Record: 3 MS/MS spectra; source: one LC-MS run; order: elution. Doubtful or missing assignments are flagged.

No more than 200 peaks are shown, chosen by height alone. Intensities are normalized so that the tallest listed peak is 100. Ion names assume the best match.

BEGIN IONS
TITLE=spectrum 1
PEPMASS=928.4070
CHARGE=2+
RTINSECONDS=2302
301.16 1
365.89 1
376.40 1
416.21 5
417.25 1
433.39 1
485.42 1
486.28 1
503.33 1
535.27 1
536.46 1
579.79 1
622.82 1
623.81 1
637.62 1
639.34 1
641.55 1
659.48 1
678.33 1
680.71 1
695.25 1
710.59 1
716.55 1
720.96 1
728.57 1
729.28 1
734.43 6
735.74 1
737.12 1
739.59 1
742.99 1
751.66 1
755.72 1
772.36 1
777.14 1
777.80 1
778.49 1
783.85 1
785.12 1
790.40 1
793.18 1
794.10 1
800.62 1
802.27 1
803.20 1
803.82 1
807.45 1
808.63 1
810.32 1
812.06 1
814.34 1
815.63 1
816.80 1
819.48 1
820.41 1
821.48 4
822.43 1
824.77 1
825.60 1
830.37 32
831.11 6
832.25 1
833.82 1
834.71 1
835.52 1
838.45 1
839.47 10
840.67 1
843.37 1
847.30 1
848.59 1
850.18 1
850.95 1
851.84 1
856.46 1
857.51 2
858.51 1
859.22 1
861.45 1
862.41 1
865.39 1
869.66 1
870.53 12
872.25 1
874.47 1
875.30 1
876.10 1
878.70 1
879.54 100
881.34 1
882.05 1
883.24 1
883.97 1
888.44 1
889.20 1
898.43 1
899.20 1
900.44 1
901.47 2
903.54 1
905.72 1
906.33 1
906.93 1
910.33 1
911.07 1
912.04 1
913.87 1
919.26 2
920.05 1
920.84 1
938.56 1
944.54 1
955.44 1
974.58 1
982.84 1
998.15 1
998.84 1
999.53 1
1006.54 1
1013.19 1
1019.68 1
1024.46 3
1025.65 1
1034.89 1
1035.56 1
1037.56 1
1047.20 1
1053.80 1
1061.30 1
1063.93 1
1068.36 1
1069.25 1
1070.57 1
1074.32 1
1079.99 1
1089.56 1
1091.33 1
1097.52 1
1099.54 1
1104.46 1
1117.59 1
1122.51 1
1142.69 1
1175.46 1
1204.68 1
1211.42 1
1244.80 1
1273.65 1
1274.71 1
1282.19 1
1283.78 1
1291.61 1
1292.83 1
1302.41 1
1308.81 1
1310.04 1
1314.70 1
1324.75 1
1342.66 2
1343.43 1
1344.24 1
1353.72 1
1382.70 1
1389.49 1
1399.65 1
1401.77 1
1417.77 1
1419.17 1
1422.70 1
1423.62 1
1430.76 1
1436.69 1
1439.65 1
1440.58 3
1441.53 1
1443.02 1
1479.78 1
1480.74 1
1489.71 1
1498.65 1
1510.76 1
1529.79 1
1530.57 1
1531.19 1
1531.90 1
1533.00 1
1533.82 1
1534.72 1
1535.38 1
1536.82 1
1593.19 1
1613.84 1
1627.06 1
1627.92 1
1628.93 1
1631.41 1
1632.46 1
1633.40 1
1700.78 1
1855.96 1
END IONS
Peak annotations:
m/z 734.43: y4
m/z 1440.58: y9
m/z 416.21: b2
m/z 1342.66: y9-H3PO4
m/z 1024.46: b7-H3PO4
m/z 879.54: precursor-H3PO4(2+)
m/z 919.26: precursor-H2O(2+)
m/z 417.25: b2 iso1
m/z 1025.65: b7-H3PO4 iso1
m/z 1441.53: y9 iso1
Top candidate: [TMT6plex]-ADS[Phospho]RSES[Phospho]PTC[Carbamidomethyl]K[TMT6plex]
Posterior probability: 0.50
Alternative assignments: [TMT6plex]-ADSRS[Phospho]ES[Phospho]PTC[Carbamidomethyl]K[TMT6plex] (prob. 0.40)

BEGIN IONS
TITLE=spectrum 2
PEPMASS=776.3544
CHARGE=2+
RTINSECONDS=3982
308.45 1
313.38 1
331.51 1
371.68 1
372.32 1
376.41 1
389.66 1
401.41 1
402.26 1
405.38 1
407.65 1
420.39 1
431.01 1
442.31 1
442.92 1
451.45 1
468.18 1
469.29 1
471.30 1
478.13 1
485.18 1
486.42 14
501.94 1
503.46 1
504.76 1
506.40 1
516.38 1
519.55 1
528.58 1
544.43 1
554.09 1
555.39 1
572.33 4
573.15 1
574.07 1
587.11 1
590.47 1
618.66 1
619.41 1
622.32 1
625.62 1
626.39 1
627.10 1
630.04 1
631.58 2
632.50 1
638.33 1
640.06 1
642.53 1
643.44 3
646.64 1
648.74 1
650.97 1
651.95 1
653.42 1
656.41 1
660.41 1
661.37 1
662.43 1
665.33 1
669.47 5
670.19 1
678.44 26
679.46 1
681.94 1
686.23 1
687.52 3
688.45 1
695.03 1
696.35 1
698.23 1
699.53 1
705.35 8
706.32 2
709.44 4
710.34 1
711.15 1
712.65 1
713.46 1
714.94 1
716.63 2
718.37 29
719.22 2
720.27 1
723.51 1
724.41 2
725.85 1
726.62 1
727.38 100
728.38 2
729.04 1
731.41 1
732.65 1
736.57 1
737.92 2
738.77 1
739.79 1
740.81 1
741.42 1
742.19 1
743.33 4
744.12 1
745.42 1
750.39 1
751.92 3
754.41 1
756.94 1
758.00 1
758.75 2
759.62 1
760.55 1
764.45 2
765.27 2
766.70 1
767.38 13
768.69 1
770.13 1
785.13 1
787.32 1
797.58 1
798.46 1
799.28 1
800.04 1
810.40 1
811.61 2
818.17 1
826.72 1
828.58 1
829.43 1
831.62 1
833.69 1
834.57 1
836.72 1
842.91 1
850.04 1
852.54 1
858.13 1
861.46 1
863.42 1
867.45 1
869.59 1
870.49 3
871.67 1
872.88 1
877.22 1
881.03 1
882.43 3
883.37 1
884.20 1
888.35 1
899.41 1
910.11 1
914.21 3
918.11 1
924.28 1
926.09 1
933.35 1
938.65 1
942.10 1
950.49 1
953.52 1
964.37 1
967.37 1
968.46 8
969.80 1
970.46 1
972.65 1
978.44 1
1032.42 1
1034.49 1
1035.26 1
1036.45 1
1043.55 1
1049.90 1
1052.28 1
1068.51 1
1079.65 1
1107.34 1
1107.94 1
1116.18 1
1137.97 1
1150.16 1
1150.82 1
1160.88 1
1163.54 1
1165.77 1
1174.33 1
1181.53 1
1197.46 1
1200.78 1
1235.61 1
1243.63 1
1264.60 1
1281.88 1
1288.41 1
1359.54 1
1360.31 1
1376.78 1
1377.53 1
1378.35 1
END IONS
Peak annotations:
m/z 486.42: y4
m/z 811.61: y7
m/z 882.43: y8
m/z 572.33: b4-H3PO4
m/z 643.44: b5-H3PO4
m/z 968.46: b8-H3PO4
m/z 727.38: precursor-H3PO4(2+)
m/z 767.38: precursor-H2O(2+)
m/z 573.15: b4-H3PO4 iso1
m/z 883.37: y8 iso1
Top candidate: [TMT6plex]-TATS[Phospho]ASAS[Phospho]PTLR
Posterior probability: 0.35
Alternative assignments: [TMT6plex]-TAT[Phospho]SASAS[Phospho]PTLR (prob. 0.30); [TMT6plex]-T[Phospho]ATSASAS[Phospho]PTLR (prob. 0.15)

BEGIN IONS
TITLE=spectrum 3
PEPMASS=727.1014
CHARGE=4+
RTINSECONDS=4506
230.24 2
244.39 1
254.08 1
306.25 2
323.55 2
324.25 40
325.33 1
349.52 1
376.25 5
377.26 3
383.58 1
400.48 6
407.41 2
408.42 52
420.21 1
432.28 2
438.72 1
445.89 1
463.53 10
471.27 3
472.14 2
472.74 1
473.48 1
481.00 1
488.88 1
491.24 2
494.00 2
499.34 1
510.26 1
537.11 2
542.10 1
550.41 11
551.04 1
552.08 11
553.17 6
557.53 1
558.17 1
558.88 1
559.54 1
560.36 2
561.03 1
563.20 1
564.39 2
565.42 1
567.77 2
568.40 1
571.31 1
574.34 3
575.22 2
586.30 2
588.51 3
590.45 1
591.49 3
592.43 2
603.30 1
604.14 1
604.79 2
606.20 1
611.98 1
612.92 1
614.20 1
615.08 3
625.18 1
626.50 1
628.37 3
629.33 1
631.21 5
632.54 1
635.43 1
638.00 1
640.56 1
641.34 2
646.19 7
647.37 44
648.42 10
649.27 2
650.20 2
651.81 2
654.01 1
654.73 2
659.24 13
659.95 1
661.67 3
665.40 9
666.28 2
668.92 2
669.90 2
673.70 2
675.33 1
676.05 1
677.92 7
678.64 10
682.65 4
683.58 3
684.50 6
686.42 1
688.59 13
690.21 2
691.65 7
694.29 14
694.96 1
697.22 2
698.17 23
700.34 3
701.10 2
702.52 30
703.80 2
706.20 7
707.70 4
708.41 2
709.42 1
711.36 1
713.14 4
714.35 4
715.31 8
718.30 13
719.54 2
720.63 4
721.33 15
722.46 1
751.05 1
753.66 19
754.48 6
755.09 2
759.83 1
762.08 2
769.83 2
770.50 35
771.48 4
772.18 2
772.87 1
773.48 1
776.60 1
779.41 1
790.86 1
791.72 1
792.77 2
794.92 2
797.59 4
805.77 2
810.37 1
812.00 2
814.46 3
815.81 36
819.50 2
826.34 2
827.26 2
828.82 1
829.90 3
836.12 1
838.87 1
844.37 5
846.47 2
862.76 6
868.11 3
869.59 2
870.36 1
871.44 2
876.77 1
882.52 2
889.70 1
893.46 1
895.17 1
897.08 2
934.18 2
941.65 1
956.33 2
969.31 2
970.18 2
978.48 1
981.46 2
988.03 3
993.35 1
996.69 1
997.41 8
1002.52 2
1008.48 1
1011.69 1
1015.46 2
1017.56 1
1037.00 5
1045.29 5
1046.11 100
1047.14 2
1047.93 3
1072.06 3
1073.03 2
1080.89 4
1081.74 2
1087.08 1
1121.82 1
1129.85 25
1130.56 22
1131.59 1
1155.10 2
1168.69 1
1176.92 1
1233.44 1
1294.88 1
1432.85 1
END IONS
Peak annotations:
m/z 376.25: y1
m/z 463.53: y2
m/z 550.41: y3
m/z 647.37: y4
m/z 324.25: y4(2+)
m/z 718.30: y5
m/z 815.81: y6
m/z 408.42: y6(2+)
m/z 574.34: b4
m/z 770.50: b11(2+)
m/z 1046.11: b16(2+)
m/z 797.59: y6-H2O
m/z 721.33: b11-H3PO4(2+)
m/z 1129.85: b19-H3PO4(2+) or b18(2+)
m/z 702.52: precursor-H3PO4(4+)
m/z 648.42: y4 iso1
Top candidate: [TMT6plex]-SDAAPAAS[Phospho]DSK[TMT6plex]PSS[Phospho]AEPAPSSK[TMT6plex]
Posterior probability: 0.40
Alternative assignments: [TMT6plex]-SDAAPAAS[Phospho]DSK[TMT6plex]PS[Phospho]SAEPAPSSK[TMT6plex] (prob. 0.25); [TMT6plex]-SDAAPAASDS[Phospho]K[TMT6plex]PSS[Phospho]AEPAPSSK[TMT6plex] (prob. 0.20); [TMT6plex]-SDAAPAASDS[Phospho]K[TMT6plex]PS[Phospho]SAEPAPSSK[TMT6plex] (prob. 0.10)

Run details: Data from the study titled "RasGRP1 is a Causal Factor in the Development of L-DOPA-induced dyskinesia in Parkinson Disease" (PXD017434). In terms of species, the sample is from Mus musculus. The study asks how striatal RasGRP1 contributes to L-DOPA-induced dyskinesia in a 6-hydroxydopamine lesioned mouse model of Parkinson disease. Striatum from wild type and RasGRP1 knockout mice treated with L-DOPA was analysed by TMT-labelled phosphoproteomics, with both genotypes multiplexed in each plex. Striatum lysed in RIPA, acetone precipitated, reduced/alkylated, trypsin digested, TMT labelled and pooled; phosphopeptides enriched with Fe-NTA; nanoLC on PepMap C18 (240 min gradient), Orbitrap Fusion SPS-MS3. Sample conditions: material: striatum; treatment: L-DOPA; extract: phosphopeptide enrichment (Fe-NTA). Enzymatic digestion was performed using trypsin. Fragmentation: CID; instrument: Orbitrap Fusion. Fragment tolerance: 0.5 m/z.